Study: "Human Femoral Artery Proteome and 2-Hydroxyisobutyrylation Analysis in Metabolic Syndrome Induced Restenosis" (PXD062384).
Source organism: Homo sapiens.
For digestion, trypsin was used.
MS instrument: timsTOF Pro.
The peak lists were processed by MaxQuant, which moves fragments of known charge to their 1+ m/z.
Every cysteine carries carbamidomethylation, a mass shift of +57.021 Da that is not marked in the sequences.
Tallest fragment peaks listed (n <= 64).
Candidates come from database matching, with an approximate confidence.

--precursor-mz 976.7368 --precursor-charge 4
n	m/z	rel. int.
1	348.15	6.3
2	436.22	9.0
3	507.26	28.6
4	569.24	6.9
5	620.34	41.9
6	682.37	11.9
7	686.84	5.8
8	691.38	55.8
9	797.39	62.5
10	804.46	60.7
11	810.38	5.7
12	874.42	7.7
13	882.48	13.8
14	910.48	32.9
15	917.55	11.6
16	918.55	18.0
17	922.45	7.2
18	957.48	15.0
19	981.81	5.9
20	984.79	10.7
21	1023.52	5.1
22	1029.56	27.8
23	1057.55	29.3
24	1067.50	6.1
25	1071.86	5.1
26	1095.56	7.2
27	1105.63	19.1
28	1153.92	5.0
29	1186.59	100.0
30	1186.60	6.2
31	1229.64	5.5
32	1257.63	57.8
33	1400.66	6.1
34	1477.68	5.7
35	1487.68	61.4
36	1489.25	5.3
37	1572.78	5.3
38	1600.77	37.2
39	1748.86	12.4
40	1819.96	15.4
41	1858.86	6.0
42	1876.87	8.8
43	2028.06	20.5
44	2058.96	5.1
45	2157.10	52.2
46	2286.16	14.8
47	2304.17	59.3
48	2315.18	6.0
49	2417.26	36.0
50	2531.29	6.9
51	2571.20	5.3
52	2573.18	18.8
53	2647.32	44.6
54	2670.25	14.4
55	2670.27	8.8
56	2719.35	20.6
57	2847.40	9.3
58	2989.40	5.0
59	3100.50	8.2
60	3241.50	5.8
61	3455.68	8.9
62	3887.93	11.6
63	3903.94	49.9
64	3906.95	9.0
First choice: YGVKPHDIFEAN[Deamidated]DLFENTNHTQVQSTLLALASMAK (confidence 98%)
Formula: C173H267N45O56S
Mass error: +0.8 ppm
Intensity explained: 79%
Bond coverage: 18 of 34
Protein match: Calponin-1 (CNN1, P51911)
Position in protein: 98-132
Species: Homo sapiens
Neutral mass: 3902.918 Da
Interpreted peaks: 436.22 [y4], 507.26 [y5], 620.34 [y6], 691.38 [y7], 804.46 [y8], 917.55 [y9], 1105.63 [y11], 2028.06 [y19], 2157.10 [y20], 2304.17 [y21], 2417.26 [y22], 2647.32 [y24], 2847.40 [y26], 682.37 [b6], 797.39 [b7], 910.48 [b8], 1057.55 [b9], 1186.59 [b10], 1257.63 [b11], 686.84 [b12++], 1487.68 [b13], 1600.77 [b14], 874.42 [b15++], 1876.87 [b16], 3100.50 [b27], 1071.86 [b28+++], 2286.16 [y21-H2O], 1858.86 [b16-H2O], 882.48 [a8], 1029.56 [a9], 1229.64 [a11], 1572.78 [a14], 3903.94 [precursor], 348.15 [int(FEA)]